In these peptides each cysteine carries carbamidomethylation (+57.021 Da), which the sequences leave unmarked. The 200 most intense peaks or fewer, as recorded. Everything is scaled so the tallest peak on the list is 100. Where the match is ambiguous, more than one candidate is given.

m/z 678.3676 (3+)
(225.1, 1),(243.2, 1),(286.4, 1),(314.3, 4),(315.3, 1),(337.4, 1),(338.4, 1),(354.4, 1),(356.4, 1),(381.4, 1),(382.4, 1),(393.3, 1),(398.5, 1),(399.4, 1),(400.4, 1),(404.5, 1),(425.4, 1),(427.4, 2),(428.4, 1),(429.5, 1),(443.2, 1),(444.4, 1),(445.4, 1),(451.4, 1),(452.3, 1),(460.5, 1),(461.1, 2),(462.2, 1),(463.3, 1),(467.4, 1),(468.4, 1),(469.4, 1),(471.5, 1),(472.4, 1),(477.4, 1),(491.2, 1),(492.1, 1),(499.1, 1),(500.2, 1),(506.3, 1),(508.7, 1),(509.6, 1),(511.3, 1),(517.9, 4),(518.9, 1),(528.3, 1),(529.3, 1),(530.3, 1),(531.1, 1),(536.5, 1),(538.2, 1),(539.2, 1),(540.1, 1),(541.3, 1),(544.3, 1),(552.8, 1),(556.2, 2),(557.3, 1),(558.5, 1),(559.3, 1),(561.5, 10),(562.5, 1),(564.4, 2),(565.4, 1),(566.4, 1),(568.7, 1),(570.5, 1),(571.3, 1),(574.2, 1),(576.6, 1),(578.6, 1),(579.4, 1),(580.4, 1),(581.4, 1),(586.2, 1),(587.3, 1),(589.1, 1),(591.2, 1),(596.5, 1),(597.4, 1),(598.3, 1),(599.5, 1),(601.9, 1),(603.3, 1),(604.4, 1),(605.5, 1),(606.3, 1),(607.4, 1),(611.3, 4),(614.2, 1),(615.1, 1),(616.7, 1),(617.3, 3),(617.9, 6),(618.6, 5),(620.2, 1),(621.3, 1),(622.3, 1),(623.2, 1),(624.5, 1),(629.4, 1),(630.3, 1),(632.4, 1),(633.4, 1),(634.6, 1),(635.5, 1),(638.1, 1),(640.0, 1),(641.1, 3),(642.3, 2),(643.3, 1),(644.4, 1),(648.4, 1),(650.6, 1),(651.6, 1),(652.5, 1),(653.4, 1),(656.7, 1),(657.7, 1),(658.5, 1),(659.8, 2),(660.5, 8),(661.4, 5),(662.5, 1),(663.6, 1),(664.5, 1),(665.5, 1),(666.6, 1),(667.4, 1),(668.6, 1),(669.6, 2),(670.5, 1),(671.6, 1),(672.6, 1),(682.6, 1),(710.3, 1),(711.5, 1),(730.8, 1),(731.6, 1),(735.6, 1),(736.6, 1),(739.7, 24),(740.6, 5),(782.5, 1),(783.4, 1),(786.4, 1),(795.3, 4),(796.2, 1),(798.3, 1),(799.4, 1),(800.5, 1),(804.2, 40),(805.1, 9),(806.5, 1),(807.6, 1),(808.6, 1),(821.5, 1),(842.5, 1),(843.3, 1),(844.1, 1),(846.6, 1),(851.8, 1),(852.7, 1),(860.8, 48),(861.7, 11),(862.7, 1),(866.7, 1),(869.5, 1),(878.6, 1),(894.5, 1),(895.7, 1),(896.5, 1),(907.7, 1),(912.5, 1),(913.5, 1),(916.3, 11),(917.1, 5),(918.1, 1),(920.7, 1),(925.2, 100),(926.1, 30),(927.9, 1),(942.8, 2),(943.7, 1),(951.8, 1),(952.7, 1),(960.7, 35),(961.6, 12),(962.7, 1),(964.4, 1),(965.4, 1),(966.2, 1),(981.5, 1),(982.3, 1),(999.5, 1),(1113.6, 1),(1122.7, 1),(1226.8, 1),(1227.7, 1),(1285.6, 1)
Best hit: IAELENEISNLKDLYLR
Chance of being right: 0.99
Other possibilities: none
Modified residues: none
Chemical formula: C90H149N23O30
Monoisotopic mass: 2032.0841 Da
Precursor error: -1.5 ppm
Bonds covered: 10 of 16
Organism: Borreliella burgdorferi
Observed mass: 2032.081 Da
Order taken from the database: N6-E7, L11-D13, L14-R17
Matched peaks: 314.3 (b(3)), 461.1 (y(7)++), 517.9 (y(8)++), 556.2 (b(5)), 557.3 (b(5) isotope), 561.5 (y(9)++), 564.4 (y(4)), 565.4 (y(4) isotope), 617.3 (y(15)+++), 617.9 (y(10)++), 641.1 (y(16)+++), 739.7 (y(12)++), 804.2 (y(13)++), 860.8 (y(14)++), 916.3 (y(15)-H2O++), 925.2 (y(15)++), 960.7 (y(16)++)

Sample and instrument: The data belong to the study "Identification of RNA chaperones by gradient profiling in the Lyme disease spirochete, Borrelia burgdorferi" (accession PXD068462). This one is from Borreliella burgdorferi. Enzyme: trypsin. The measurements used LTQ Orbitrap Velos as the mass spectrometer and CID for fragmentation. Fragment masses are of low resolution, good to about 0.5 m/z.